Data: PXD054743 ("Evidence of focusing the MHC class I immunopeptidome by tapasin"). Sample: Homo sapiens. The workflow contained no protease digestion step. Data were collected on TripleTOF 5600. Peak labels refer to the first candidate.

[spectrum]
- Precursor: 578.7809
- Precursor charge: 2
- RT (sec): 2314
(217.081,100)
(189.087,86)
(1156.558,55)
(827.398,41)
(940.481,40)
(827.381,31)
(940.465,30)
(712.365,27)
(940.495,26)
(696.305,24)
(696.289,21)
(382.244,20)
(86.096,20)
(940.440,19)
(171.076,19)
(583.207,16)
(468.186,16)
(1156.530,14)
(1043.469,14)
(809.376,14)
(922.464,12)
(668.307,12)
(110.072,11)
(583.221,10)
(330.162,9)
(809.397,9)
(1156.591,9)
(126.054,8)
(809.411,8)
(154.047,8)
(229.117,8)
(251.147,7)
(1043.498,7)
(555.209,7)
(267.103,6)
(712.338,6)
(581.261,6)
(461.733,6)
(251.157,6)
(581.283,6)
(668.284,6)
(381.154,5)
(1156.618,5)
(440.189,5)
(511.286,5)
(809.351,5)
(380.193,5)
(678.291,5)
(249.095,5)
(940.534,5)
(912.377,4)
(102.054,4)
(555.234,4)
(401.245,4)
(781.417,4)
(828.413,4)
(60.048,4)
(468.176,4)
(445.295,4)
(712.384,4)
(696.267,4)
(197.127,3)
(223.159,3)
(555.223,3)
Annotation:
382.244 → y3+ +HLL
511.286 → y4+ +E
712.365 → y6+ +SN
827.381 → y7+ +D
940.481 → y8+ +L
217.081 → b2+ +SE
330.162 → b3+ +L
912.377 → b8+
809.376 → y7-H2O+
922.464 → y8-H2O+
461.733 → y8-H2O++
189.087 → a2+
229.117 → internal LD
380.193 → internal EHL
381.154 → internal NEH
468.186 → internal SNEH
86.096 → immonium L/I
102.054 → immonium E
110.072 → immonium H
First choice: SELDSNEHLL (0.99)
Formula: C48H77N13O20 | Monoisotopic mass: 1155.5408 Da | Precursor error: +5.6 ppm | Share of listed intensity explained: 47% | Backbone bonds with an ion: 6 of 9 | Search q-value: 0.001 | Source protein: Homeobox and leucine zipper protein Homez (HOMEZ, Q8IX15) | Protein positions: 62-71